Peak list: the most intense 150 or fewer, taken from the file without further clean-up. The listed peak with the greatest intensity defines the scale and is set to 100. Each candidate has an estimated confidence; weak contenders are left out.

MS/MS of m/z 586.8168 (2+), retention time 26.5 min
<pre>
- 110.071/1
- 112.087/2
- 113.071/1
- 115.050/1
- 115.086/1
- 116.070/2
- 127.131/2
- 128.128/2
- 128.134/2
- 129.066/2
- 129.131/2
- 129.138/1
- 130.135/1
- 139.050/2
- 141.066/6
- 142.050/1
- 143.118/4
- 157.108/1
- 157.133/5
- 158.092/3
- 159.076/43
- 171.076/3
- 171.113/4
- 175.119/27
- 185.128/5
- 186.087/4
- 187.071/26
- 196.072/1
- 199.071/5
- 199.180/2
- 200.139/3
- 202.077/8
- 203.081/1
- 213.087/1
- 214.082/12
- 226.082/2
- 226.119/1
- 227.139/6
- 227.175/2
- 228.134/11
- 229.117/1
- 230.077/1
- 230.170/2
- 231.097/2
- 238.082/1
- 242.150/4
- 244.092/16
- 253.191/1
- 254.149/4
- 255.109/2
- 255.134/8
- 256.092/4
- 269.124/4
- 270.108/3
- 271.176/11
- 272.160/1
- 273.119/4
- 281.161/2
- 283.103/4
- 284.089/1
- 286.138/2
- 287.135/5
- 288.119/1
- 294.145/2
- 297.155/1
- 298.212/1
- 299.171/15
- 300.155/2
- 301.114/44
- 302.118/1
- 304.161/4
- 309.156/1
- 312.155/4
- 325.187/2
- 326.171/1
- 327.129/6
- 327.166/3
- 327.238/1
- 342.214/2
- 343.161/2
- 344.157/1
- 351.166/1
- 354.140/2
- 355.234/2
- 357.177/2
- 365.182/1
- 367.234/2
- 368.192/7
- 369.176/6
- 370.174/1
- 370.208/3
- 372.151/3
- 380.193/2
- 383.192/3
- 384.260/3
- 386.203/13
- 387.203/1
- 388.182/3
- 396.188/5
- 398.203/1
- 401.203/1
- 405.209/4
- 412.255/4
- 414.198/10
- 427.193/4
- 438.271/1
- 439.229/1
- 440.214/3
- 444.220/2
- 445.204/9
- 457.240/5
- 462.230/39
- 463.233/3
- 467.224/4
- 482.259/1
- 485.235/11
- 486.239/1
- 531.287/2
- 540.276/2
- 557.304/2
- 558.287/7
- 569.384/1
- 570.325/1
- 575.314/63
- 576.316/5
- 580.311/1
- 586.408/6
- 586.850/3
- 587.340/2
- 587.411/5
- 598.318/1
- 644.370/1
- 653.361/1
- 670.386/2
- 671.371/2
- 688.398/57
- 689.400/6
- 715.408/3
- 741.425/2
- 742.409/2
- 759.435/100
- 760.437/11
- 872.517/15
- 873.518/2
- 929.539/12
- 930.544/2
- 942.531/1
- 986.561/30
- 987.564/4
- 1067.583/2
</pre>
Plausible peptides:
* DAGGLAIIGTER (prob. 0.99)
Chemical formula: C49H85N15O18; Matched intensity: 78%; Cleavages seen: 10 of 11; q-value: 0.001; Protein match: Protein translocase subunit SecA (secA, A0A1Z3W5Y9); Protein positions: 703-714; Observed mass: 1171.619 Da; Order taken from the database: D1-A2
Annotation: 175.119 y1, 304.161 y2, 405.209 y3, 462.230 y4, 575.314 y5, 688.398 y6, 759.435 y7, 872.517 y8, 929.539 y9, 986.561 y10, 187.071 b2, 244.092 b3, 301.114 b4, 414.198 b5, 485.235 b6, 598.318 b7, 157.108 y1-H2O, 158.092 y1-NH3, 287.135 y2-NH3, 388.182 y3-NH3, 444.220 y4-H2O, 445.204 y4-NH3, 557.304 y5-H2O, 558.287 y5-NH3, 670.386 y6-H2O, 671.371 y6-NH3, 741.425 y7-H2O, 742.409 y7-NH3, 226.082 b3-H2O, 283.103 b4-H2O, 396.188 b5-H2O, 467.224 b6-H2O, 580.311 b7-H2O, 159.076 a2, 273.119 a4, 386.203 a5, 457.240 a6, 570.325 a7, 115.050 int GG, 129.066 int AG, 143.118 int GL-CO, 157.133 int LA-CO, 171.113 int GL, 185.128 int LA, 186.087 int AGG, 199.180 int II-CO, 213.087 int TE-H2O, 227.175 int II, 228.134 int GGL, 231.097 int TE, 242.150 int GLA, 254.149 int IGT-H2O, 270.108 int GTE-H2O, 272.160 int IGT, 288.119 int GTE, 298.212 int LAI, 299.171 int AGGL, 355.234 int GLAI, 401.203 int IGTE, 112.087 imm. R-NH3, 127.131 tag reporter, 128.128 tag reporter, 128.134 tag reporter, 129.131 tag reporter, 129.138 tag reporter, 130.135 tag reporter, 302.118 b4 isotope, 387.203 a5 isotope, 463.233 y4 isotope, 486.239 b6 isotope, 576.316 y5 isotope, 689.400 y6 isotope, 760.437 y7 isotope, 873.518 y8 isotope, 930.544 y9 isotope, 987.564 y10 isotope

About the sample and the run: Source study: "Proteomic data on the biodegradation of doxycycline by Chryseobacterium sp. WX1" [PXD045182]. Organism: Chryseobacterium sp. P567. Experimental condition: strain: WX1; material: cells; time: 24 h; medium: doxycycline degradation medium. The proteins underwent trypsin digestion. Instrument: Orbitrap Exploris 480; fragmentation: HCD.